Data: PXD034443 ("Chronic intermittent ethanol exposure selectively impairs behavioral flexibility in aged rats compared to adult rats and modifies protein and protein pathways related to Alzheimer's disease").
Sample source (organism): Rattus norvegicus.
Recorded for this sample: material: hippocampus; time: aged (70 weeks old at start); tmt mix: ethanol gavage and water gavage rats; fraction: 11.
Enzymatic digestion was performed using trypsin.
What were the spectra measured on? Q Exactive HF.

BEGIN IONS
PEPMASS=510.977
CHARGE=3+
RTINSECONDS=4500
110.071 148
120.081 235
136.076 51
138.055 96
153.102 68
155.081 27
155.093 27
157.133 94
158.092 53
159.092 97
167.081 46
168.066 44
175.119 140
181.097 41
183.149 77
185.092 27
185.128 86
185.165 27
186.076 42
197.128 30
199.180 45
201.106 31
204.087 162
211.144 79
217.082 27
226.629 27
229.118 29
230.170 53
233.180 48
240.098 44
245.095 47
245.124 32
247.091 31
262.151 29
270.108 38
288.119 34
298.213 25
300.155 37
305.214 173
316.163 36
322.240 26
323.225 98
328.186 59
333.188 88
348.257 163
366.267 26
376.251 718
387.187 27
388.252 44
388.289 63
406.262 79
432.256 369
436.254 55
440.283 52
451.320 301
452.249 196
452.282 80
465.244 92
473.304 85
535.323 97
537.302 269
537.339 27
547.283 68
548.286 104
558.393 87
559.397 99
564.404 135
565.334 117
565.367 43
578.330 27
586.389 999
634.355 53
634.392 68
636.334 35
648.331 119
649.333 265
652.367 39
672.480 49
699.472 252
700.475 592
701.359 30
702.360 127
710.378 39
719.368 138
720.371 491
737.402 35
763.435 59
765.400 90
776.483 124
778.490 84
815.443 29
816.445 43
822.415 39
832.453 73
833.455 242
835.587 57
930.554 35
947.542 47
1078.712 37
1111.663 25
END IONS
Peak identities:
y1+	175.119
y2+	262.151
y3+	333.188
y4+	432.256
y5+	547.283
y6+	648.331
y7+	719.368
y8+	832.453
b1+	376.251
b2+	473.304
b3+	586.389
b4+	699.472
y1-NH3+	158.092
y2-NH3+	245.124
y3-NH3+	316.163
y7-H2O+	701.359
a1+	348.257
a3+	558.393
internal ATD-H2O	270.108
internal ATD	288.119
internal LIA	298.213
internal ATDV	387.187
whole tag	305.214
Match: (+304.21)-APILIATDVASR (99%)
Formula: C62[13C]7H120N16[15N]2O20
Monoisotopic mass: 1529.9102 Da
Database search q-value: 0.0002
Stretches of unproven order: none